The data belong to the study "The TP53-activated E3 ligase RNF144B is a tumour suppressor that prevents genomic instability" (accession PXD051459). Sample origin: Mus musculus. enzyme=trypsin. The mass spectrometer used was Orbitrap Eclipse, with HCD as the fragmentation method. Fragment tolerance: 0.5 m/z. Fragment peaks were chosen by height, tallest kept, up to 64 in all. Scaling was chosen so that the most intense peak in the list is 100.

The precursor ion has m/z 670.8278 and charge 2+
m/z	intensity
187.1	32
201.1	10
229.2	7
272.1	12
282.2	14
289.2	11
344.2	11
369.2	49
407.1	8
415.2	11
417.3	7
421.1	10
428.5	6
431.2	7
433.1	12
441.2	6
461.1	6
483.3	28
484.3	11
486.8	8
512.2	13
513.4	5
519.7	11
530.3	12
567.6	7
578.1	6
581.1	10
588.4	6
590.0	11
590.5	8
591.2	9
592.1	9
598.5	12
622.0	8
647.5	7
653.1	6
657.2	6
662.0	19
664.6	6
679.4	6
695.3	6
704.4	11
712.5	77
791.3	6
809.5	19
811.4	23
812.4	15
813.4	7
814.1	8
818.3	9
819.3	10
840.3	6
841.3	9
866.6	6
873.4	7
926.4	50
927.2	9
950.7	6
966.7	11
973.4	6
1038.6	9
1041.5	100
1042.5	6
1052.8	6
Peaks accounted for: 187.1 = b_2, 272.1 = y_2 or a_3, 282.2 = b_3-18, 369.2 = y_3, 415.2 = b_4, 483.3 = y_4, 484.3 = y_4 isotope, 512.2 = b_5-18, 513.4 = b_5-18 isotope, 530.3 = b_5, 662.0 = precursor-18^2, 695.3 = y_6-17, 712.5 = y_6, 811.4 = y_7, 812.4 = y_7 isotope, 840.3 = b_8-18, 926.4 = y_8, 1041.5 = y_9, 1042.5 = y_9 isotope
Proposed sequence: VSLDDVNDNPPR (confidence 99%)
PTMs: none
Theoretical neutral mass: 1339.6368 Da
Matched intensity: 57%
Backbone bonds with an ion: 7 of 11
Stretches of unproven order: V1-S2, N7-D8, P10-R12